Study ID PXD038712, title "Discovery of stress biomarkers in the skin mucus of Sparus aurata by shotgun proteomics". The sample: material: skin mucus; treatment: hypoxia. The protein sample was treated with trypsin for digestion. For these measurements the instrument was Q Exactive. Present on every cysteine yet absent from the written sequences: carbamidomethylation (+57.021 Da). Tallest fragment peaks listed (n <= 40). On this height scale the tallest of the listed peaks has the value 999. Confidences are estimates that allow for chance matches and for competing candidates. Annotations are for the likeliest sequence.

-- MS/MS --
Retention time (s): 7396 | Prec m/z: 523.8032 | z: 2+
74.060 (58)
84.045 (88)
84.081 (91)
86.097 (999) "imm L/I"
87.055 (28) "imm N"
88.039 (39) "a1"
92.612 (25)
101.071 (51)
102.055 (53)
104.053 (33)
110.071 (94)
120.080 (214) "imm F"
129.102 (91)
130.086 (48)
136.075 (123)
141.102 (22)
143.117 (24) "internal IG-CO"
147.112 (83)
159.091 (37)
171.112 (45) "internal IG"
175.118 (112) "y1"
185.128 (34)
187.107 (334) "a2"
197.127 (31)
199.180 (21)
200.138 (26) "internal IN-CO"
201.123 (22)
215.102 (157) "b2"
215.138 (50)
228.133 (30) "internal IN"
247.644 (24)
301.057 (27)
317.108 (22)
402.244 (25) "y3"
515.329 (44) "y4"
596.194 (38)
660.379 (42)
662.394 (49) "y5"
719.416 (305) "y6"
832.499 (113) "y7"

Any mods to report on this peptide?
No, none to report.

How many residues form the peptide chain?
Residues: 9.

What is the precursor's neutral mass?
The expression (m/z − 1.00728) × 2 evaluates to 1045.592 Da.

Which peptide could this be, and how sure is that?
DVIGFINIR
Confidence: 99%
Other contenders: none close

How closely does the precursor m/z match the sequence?
Theoretical m/z = 523.8033, thus error = -0.2 ppm.